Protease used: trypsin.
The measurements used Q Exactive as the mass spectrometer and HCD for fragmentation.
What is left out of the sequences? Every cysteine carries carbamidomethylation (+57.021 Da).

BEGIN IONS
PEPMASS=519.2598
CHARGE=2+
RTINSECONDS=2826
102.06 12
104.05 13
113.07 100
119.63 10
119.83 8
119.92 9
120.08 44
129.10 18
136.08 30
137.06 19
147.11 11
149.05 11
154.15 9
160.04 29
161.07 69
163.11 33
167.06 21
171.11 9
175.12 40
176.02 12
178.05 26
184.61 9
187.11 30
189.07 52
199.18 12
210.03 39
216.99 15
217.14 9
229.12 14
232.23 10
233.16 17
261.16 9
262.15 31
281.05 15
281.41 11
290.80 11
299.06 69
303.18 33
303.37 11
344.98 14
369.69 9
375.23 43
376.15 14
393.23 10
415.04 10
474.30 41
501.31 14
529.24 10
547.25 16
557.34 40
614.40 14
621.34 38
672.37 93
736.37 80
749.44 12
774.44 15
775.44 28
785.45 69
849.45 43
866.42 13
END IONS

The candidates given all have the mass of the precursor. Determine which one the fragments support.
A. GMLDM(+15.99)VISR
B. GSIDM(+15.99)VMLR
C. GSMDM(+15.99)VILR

The answer is GMLDM(+15.99)VISR, option A.

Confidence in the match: 99%
Labelled peaks: 104.05 M immonium, 161.07 a2+, 175.12 y1+, 189.07 b2+, 262.15 y2+, 375.23 y3+, 376.15 internal LDM(+15.99), 474.30 y4+, 557.34 y5-CH4SO+, 621.34 y5+, 672.37 y6-CH4SO+, 736.37 y6+, 785.45 y7-CH4SO+, 849.45 y7+